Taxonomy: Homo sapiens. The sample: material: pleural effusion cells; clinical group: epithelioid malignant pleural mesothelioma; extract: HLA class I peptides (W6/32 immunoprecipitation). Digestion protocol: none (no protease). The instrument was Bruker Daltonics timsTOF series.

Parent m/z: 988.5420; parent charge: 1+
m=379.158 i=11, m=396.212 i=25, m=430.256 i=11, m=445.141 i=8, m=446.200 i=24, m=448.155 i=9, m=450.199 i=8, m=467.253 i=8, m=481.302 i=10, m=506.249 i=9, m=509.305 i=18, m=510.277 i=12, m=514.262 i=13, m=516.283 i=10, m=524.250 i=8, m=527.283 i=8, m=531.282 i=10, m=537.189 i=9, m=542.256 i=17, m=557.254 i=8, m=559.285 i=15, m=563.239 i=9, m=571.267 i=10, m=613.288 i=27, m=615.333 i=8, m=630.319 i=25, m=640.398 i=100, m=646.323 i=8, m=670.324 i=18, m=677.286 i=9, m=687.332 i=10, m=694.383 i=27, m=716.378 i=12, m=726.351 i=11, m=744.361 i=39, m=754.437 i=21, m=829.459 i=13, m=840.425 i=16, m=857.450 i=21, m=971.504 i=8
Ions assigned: 430.256 is y5, 640.398 is y7, 754.437 is y8, 446.200 is b4, 559.285 is b5, 630.319 is b6, 687.332 is b7, 744.361 is b8, 857.450 is b9, 542.256 is b5-17, 613.288 is b6-17, 670.324 is b7-17, 726.351 is b8-18, 840.425 is b9-17, 531.282 is a5, 829.459 is a9, 971.504 is precursor-17, 509.305 is internal-PLAGGL
Putative peptide: AYNPLAGGLL
Certainty: 99%
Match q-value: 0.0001 | Observed mass: 987.535 Da | Order taken from the database: A1-Y2